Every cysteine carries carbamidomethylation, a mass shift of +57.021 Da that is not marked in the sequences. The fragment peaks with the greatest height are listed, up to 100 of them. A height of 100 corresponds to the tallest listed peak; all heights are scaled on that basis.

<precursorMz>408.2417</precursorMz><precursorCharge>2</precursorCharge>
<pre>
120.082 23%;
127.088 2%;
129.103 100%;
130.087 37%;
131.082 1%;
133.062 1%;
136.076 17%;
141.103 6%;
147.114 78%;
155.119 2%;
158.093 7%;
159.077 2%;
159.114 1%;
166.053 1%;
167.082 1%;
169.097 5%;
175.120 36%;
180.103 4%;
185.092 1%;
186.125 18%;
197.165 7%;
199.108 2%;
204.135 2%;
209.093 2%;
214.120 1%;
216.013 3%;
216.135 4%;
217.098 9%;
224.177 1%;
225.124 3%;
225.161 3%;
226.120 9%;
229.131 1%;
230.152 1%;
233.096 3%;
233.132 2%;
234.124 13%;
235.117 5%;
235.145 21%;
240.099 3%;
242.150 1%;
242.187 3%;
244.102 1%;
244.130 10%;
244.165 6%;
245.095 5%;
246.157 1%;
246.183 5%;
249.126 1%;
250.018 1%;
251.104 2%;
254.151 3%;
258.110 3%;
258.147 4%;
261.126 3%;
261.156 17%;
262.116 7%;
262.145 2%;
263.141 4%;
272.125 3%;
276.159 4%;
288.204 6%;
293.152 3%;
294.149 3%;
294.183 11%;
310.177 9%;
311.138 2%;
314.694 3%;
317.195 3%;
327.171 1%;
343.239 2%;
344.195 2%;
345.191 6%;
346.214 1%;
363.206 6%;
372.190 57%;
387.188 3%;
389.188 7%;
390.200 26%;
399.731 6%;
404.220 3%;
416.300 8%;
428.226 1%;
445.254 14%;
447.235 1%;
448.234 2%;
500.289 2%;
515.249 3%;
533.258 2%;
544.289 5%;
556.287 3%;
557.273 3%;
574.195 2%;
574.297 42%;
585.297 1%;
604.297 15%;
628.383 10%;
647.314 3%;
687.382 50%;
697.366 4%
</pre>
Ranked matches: {"KLEQAAR": "99%"}
PTMs: none
Error: +3.4 ppm
Matched intensity: 21%
Neutral mass: 814.469 Da
Residues the ladder does not order: none
Peak labels:
y1	175.12
y2	246.16
y3	317.20
y4	445.25
y5	574.30
y6	687.38
y6^2+	344.20
b2	242.19
y1-NH3	158.09
y2-NH3	229.13
y4-NH3	428.23
y5-H2O	556.29
y5-NH3	557.27
b2-H2O	224.18
b2-NH3	225.16
a3	343.24
parent-NH3^2+	399.73

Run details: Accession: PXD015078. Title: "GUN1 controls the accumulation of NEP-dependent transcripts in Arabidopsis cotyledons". The analysed material came from Arabidopsis thaliana. Sample conditions: strain: Col-0; genotype: wild type; material: seedlings (cotyledons); treatment: lincomycin; time: 6 days after sowing; extract: soluble protein fraction. Proteins were digested with trypsin. Instrument = Q Exactive.